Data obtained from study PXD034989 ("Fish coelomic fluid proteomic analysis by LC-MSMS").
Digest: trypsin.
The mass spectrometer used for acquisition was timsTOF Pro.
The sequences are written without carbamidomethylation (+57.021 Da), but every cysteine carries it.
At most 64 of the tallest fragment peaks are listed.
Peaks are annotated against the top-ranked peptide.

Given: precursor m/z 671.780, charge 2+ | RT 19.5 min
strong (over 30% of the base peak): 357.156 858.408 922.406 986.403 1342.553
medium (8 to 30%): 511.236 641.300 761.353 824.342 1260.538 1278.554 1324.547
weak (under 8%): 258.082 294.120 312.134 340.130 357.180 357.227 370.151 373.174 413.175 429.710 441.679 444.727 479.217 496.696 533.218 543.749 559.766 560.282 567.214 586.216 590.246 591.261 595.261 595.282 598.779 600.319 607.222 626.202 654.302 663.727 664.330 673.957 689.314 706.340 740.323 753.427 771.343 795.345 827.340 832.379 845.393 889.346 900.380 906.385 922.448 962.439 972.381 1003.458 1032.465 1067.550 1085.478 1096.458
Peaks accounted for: y4+ at 595.282 | y6+ at 889.346 | y7+ at 986.403 | y8+ at 1085.478 | b3+ at 357.156 | y7-CH4SO+ at 922.406 | precursor+ at 1342.553
Peptide: CPVPM(ox)M(ox)YQER, strong
Monoisotopic mass: 1341.5516 Da | Share of listed intensity explained: 49% | Bonds covered: 4 of 9 | Order not shown by the fragments: C1-P2, Y7-R10